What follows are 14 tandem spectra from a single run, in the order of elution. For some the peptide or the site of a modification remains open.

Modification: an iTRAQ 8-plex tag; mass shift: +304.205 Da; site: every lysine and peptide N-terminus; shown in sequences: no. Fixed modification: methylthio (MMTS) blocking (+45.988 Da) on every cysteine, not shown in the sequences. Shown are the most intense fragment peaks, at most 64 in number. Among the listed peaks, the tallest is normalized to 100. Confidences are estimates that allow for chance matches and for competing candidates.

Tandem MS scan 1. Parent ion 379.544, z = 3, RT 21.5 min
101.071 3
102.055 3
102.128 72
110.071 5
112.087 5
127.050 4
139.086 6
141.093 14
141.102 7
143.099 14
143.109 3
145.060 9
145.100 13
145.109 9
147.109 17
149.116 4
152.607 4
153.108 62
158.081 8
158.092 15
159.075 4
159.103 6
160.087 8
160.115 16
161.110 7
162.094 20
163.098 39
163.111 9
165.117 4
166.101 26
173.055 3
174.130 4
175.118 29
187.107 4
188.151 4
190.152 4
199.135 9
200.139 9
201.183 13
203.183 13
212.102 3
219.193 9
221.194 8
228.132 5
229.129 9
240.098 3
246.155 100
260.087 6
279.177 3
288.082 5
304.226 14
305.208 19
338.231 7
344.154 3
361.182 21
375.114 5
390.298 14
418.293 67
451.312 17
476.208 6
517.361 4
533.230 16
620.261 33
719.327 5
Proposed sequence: LVSGDDAR
Match probability: 99%
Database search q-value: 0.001
Assigned peaks: imm(R-NH3) 112.087; y1-NH3 158.092; y1 175.118; y2-NH3 229.129; y2 246.155; int(SGD) 260.087; int(GDD) 288.082; y3-NH3 344.154; y3 361.182; int(SGDD) 375.114; a1 390.298; b1 418.293; y4 476.208; b2 517.361; y5 533.230; y6 620.261; y7 719.327

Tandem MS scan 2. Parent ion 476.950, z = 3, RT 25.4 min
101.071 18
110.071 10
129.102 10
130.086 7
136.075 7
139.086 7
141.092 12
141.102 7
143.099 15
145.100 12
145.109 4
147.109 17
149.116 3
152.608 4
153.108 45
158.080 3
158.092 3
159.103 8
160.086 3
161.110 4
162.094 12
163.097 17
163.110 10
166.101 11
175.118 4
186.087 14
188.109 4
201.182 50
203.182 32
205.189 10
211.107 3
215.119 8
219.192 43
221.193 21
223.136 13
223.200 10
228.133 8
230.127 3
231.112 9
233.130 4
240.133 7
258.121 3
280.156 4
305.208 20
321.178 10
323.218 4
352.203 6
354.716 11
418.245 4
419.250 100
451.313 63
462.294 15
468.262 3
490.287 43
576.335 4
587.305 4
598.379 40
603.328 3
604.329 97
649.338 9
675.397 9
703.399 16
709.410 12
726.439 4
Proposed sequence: NANVQFK
Match probability: 99%
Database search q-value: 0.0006
Assigned peaks: imm(Q) 101.071; int(VQ) 228.133; tag ion 305.208; b1 419.250; y1 451.313; a2 462.294; b2 490.287; a3 576.335; b3-NH3 587.305; y2 598.379; b3 604.329; a4 675.397; b4 703.399; y3-NH3 709.410; y3 726.439

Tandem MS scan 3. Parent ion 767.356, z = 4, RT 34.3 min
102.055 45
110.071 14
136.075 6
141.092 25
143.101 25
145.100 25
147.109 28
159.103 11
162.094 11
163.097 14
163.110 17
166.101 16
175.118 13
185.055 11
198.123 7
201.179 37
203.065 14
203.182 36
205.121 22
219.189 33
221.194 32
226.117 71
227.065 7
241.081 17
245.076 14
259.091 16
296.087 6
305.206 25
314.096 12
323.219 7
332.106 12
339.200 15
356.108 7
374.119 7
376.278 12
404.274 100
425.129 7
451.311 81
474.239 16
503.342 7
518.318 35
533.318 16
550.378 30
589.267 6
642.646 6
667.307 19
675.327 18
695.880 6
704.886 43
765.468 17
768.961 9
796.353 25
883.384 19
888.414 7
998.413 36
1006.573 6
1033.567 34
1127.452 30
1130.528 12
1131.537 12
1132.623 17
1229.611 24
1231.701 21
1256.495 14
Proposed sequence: VNCESDEEEDSAPQIGM[+15.9949]TGGTVK
Match probability: 99%
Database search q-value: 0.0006
Assigned peaks: imm(E) 102.055; tag ion 305.206; int(ESD-H2O) 314.096; int(ESD) 332.106; int(PQI) 339.200; a1 376.278; b1 404.274; y1 451.311; b2 518.318; y2 550.378; b3 667.307; y11-H2O²⁺ 695.880; y11²⁺ 704.886; y5 765.468; b4 796.353; b5 883.384; b6 998.413; y8-CH4SO 1006.573; b7 1127.452; b8 1256.495

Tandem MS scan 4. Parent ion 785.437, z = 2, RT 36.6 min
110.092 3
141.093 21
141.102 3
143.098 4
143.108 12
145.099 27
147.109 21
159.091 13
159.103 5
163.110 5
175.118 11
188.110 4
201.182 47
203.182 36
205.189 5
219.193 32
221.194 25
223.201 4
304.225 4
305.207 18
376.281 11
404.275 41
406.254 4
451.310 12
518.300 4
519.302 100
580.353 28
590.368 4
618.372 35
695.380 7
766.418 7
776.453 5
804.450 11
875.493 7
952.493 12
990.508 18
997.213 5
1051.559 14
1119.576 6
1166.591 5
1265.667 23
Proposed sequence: VDVWADEK
Match probability: 99%
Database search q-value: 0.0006
Assigned peaks: imm(W) 159.091; tag ion 305.207; a1 376.281; b1 404.275; y1 451.310; b2 519.302; y2 580.353; a3 590.368; b3 618.372; y3 695.380; y4 766.418; a4 776.453; b4 804.450; b5 875.493; y5 952.493; b6 990.508; y6 1051.559; y7 1166.591

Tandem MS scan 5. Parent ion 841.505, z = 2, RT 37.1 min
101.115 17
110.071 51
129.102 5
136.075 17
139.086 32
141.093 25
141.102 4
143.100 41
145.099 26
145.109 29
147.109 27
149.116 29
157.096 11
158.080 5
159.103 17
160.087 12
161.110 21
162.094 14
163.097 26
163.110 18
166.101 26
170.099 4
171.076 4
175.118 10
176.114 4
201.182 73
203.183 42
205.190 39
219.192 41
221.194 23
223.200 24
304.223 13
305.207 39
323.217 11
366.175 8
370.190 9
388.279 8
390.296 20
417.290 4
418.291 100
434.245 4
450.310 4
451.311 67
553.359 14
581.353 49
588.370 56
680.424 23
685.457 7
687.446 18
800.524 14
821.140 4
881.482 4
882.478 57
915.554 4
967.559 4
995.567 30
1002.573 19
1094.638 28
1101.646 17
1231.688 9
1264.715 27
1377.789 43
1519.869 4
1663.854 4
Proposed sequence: LYVSDIVHK
Match probability: 99%
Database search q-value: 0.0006
Assigned peaks: imm(H) 110.071; imm(Y) 136.075; tag ion 305.207; a1 390.296; b1 418.291; y1 451.311; a2 553.359; b2 581.353; y2 588.370; b3 680.424; y3 687.446; y4 800.524; b5 882.478; y5 915.554; b6 995.567; y6 1002.573; b7 1094.638; y7 1101.646; b8 1231.688; y8 1264.715

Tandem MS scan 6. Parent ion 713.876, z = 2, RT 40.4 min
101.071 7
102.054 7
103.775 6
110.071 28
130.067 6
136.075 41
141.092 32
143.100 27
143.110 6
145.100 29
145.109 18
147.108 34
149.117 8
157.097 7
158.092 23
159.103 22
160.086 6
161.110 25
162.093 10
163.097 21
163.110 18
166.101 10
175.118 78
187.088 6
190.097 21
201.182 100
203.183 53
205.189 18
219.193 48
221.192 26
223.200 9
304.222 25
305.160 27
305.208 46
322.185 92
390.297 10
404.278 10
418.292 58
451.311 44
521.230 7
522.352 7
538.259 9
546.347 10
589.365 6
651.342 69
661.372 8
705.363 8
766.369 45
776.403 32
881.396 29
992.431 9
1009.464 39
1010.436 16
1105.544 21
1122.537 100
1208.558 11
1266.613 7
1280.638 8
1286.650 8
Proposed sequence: LQDDISEFR
Match probability: 99%
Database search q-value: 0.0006
Assigned peaks: imm(Q) 101.071; imm(E) 102.054; y1-NH3 158.092; y1 175.118; y2-NH3 305.160; tag ion 305.208; y2 322.185; a1 390.297; b1 418.292; y4-NH3 521.230; y4 538.259; b2 546.347; y5 651.342; b3 661.372; prec-NH3²⁺ 705.363; y6 766.369; b4 776.403; y7 881.396; y8-NH3 992.431

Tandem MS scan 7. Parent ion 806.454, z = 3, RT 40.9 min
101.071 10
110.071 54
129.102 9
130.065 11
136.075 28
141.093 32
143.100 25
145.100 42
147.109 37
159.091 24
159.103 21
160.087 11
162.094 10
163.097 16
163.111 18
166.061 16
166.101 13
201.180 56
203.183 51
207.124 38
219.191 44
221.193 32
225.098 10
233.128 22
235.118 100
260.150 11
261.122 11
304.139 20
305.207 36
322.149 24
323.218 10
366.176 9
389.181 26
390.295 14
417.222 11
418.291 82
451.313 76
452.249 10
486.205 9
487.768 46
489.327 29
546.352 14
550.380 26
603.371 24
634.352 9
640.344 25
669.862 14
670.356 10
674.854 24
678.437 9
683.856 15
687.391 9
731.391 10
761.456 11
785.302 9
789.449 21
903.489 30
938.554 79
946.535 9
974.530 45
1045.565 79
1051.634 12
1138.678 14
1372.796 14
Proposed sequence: IAGGWNAAPHSLPYQVK
Match probability: 90%
Other possibilities: IAGGWNAAPHSIPYQVK, probability 5%
Mass alone cannot separate the I and L versions.
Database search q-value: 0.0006
Assigned peaks (top candidate): imm(Q) 101.071; imm(H) 110.071; imm(Y) 136.075; imm(W) 159.091; int(PH-CO) 207.124; int(HS) 225.098; int(PY-CO) 233.128; int(PH) 235.118; int(PY) 261.122; int(PHS-H2O) 304.139; int(PHS) 322.149; int(PYQ) 389.181; a1 390.295; b1 418.291; y1 451.313; b2 489.327; b3 546.352; y2 550.380; b4 603.371; b10²⁺ 640.344; b11-H2O²⁺ 674.854; y3 678.437; b11²⁺ 683.856; b12-H2O²⁺ 731.391; a5 761.456; b5 789.449; b6 903.489; y5 938.554; a7 946.535; b7 974.530; b8 1045.565; y6 1051.634; y7 1138.678; y9 1372.796

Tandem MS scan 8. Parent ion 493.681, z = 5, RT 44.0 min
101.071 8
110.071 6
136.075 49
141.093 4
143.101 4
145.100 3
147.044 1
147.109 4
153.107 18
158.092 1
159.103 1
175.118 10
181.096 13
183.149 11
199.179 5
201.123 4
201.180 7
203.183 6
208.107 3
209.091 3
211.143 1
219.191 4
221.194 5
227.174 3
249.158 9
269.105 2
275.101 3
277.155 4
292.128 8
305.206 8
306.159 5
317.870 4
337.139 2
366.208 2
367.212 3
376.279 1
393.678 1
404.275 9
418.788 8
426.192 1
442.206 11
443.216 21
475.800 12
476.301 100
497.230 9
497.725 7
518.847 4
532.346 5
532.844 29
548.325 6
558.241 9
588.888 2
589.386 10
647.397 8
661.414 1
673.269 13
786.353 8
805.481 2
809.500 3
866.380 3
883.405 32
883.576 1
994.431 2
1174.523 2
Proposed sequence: VKDIILYQPIDDHMR
Match probability: 99%
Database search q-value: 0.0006
Assigned peaks: imm(Q) 101.071; imm(H) 110.071; imm(Y) 136.075; y1-NH3 158.092; y1 175.118; int(PI-CO) 183.149; int(II-CO) 199.179; int(PI) 211.143; int(II) 227.174; int(LY-CO) 249.158; int(HM) 269.105; int(LY) 277.155; int(YQ) 292.128; y2 306.159; y5²⁺ 337.139; a1 376.279; y6²⁺ 393.678; b1 404.275; b2²⁺ 418.788; y3-NH3 426.192; y7²⁺ 442.206; y3 443.216; b3²⁺ 476.301; y8-H2O²⁺ 497.230; y8-NH3²⁺ 497.725; b4²⁺ 532.844; y4 558.241; b5²⁺ 589.386; int(KDI) 661.414; y5 673.269; y6 786.353; y7-NH3 866.380; y7 883.405; y8-NH3 994.431; y9 1174.523

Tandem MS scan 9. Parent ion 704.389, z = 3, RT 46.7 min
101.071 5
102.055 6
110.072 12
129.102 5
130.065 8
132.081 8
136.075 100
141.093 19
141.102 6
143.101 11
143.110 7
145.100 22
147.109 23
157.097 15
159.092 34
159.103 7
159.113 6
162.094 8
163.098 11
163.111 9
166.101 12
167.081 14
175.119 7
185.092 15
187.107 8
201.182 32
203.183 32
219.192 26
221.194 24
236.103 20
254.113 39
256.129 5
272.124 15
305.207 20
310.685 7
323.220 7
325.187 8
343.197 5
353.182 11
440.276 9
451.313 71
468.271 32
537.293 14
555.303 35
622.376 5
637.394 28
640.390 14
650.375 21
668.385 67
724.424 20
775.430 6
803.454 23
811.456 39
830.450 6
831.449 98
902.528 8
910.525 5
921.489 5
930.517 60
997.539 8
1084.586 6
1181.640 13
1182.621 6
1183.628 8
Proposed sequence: YSLYVPSSVSSWK
Match probability: 99%
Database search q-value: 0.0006
Assigned peaks: imm(Y) 136.075; int(PS-CO) 157.097; imm(W) 159.092; int(SV-CO) 159.113; int(PS-H2O) 167.081; int(PS) 185.092; int(SV) 187.107; int(PSS-H2O) 254.113; int(PSS) 272.124; y2-NH3²⁺ 310.685; a1 440.276; y1 451.313; b1 468.271; b2-H2O 537.293; b2 555.303; y2 637.394; a3 640.390; b3-H2O 650.375; b3 668.385; y3 724.424; a4 803.454; y4 811.456; b4 831.449; a5 902.528; y5 910.525; b5 930.517; y7 1084.586; y8 1181.640; b8-H2O 1183.628

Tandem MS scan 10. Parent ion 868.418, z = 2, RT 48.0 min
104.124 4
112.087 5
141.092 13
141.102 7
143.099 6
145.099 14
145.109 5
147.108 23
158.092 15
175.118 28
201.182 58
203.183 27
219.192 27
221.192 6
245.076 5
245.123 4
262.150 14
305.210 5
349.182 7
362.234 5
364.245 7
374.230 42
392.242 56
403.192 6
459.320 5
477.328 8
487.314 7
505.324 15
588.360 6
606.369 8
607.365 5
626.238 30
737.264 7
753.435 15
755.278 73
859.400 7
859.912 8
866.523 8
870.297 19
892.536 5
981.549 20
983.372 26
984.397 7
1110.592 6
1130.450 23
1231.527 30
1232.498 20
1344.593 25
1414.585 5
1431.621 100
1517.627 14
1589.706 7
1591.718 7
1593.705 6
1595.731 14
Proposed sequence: SLTFLDECQSSR
Match probability: 99%
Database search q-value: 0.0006
Assigned peaks: imm(R-NH3) 112.087; y1-NH3 158.092; y1 175.118; int(DE) 245.076; y2-NH3 245.123; y2 262.150; tag ion 305.210; y3 349.182; a1 364.245; b1 392.242; a2 477.328; b2-H2O 487.314; b2 505.324; b3-H2O 588.360; b3 606.369; y5 626.238; y6-H2O 737.264; b4 753.435; y6 755.278; prec-H2O²⁺ 859.400; prec-NH3²⁺ 859.912; b5 866.523; y7 870.297; b6 981.549; y8 983.372; b7 1110.592; y9 1130.450; y11 1344.593

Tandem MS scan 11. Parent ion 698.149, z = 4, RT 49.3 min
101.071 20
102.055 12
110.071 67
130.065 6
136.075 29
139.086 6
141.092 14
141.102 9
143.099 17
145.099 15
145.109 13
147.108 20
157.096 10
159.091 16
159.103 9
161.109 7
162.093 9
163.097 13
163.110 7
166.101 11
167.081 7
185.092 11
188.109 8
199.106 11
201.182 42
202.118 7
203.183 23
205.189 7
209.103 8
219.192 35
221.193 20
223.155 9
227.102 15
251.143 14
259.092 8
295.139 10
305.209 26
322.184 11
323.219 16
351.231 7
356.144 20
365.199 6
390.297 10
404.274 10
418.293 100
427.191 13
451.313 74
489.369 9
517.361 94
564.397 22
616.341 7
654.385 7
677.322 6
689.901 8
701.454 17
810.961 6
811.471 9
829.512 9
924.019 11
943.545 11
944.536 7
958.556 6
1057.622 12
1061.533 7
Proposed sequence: LVPSQNPEEIAHLVEQHIK
Match probability: 99%
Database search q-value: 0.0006
Assigned peaks: imm(Q) 101.071; imm(E) 102.055; imm(H) 110.071; int(PS-CO) 157.096; int(PS-H2O) 167.081; int(PS) 185.092; int(PE-CO) 199.106; int(AH) 209.103; int(PE) 227.102; int(EE) 259.092; tag ion 305.209; int(IAH) 322.184; y3²⁺ 351.231; int(PEE) 356.144; a1 390.297; b1 418.293; int(PSQN) 427.191; y1 451.313; a2 489.369; b2 517.361; y2 564.397; y13³⁺ 616.341; y8²⁺ 654.385; int(PEEIAH) 677.322; y9²⁺ 689.901; y11²⁺ 810.961; b5 829.512; y13²⁺ 924.019; b6 943.545; y5 958.556; y6 1057.622

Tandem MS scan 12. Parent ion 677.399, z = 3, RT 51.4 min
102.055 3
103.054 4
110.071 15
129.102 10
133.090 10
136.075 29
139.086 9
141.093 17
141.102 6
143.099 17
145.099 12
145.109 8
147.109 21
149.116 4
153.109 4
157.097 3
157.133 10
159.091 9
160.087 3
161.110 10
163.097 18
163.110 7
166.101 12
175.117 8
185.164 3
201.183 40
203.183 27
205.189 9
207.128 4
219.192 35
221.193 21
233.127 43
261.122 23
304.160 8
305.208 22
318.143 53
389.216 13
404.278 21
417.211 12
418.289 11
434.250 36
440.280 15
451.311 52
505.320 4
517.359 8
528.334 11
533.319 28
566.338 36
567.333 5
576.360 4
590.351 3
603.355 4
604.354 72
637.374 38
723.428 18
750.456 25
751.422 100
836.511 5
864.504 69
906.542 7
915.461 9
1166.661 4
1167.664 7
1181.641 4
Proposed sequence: EVAFIPYGVLADK
Match probability: 99%
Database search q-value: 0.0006
Assigned peaks: imm(E) 102.055; int(GV-CO) 129.102; imm(Y) 136.075; int(GV) 157.097; int(PY-CO) 233.127; int(PY) 261.122; tag ion 305.208; int(PYG) 318.143; int(PYGV) 417.211; b1 434.250; y1 451.311; a2 505.320; b2 533.319; y2 566.338; a3 576.360; b3 604.354; y3 637.374; a4 723.428; y4 750.456; b4 751.422; a5 836.511; b5 864.504; y6 906.542; y8 1166.661; b8 1181.641

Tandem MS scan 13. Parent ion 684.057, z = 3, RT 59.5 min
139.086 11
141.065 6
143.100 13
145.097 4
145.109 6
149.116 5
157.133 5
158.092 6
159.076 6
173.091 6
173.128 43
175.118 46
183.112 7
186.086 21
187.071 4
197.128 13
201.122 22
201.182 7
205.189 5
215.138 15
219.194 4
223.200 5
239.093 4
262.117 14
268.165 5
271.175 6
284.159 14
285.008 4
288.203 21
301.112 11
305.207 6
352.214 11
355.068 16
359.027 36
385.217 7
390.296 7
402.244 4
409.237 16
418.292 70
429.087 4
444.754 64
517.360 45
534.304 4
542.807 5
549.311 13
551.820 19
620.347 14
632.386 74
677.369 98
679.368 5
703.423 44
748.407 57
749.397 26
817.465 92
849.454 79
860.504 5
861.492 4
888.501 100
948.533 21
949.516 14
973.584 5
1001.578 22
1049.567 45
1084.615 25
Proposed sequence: VLNRDYPATAPM[+15.9949]ILR
Match probability: 30%
Other possibilities: other, probability 70%
Assigned peaks: y1-NH3 158.092; y1 175.118; y2-NH3 271.175; y2 288.203; y7²⁺ 409.237; y8²⁺ 444.754; b2 517.360; y7 817.465; y8 888.501; y10-CH4SO 1084.615

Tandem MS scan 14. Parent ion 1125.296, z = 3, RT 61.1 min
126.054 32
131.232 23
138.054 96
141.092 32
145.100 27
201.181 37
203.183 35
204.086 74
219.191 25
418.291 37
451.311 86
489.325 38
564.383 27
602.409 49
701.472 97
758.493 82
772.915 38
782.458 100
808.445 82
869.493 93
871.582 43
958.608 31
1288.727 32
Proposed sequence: LALVGISSENQQAASVASFTLLSPYAK
Match probability: 90%
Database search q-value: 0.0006
Assigned peaks: b1 418.291; y1 451.311; b2 489.325; b3 602.409; b4 701.472; b5 758.493; y4 782.458; y5 869.493; b6 871.582; b7 958.608; b10 1288.727

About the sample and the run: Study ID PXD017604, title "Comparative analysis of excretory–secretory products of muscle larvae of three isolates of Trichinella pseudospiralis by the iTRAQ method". The material is from Trichinella pseudospiralis. ES proteins digested enzymatically, labelled with iTRAQ (113/117 USA, 114/118 AUS, 115/119 RUS), pooled and fractionated; LC-MS/MS on Q Exactive. Recorded for this sample: material: excretory-secretory products of muscle larvae; time: muscle larva stage; isolates mixed: USA, Australia, Russia (2 channels each). Proteins were cut into peptides with trypsin. Mass spectrometer used: Q Exactive.